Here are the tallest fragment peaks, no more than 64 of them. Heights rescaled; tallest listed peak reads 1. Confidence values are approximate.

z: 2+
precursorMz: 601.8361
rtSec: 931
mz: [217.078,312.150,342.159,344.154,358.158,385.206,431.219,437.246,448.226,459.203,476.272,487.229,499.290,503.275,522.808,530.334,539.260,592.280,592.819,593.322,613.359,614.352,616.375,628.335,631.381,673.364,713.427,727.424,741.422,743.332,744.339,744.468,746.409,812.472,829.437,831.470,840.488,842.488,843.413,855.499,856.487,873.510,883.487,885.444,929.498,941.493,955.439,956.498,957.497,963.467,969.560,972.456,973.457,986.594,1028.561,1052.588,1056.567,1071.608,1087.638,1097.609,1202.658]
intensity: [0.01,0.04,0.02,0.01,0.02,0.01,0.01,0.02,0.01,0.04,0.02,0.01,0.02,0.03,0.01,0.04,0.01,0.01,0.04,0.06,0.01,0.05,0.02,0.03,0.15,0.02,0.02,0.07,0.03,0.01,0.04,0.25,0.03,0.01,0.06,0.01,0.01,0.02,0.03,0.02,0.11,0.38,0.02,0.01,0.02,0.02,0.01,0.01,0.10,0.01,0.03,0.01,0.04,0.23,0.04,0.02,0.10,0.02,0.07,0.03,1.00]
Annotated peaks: 530.334 = y4, 631.381 = y5 +T, 744.468 = y6 +L, 873.510 = y7 +E, 437.246 = y7^2+, 986.594 = y8 +I, 1087.638 = y9 +T, 217.078 = b2 +DT, 459.203 = b4 +IE, 829.437 = b7 +LTR, 957.497 = b8 +Q, 1056.567 = b9 +V, 613.359 = y5-18, 614.352 = y5-17, 727.424 = y6-17, 855.499 = y7-18, 856.487 = y7-17, 969.560 = y8-17, 312.150 = b3-18, 929.498 = a8, 1028.561 = a9, 592.819 = parent-18^2+, 593.322 = parent-17^2+, 1202.658 = parent, 499.290 = internal LTRQ
Interpretation: DTIELTRQVK
Est. probability: 0.75
Other contenders: DTLELTRQVK - 0.20

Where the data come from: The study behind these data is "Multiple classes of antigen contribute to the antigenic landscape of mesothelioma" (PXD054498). The sample was sourced from Homo sapiens. Recorded for this sample: material: pleural effusion cells; clinical group: epithelioid malignant pleural mesothelioma; extract: HLA class I peptides (W6/32 immunoprecipitation). The peptides were analyzed without enzymatic digestion. Instrument | Bruker Daltonics timsTOF series.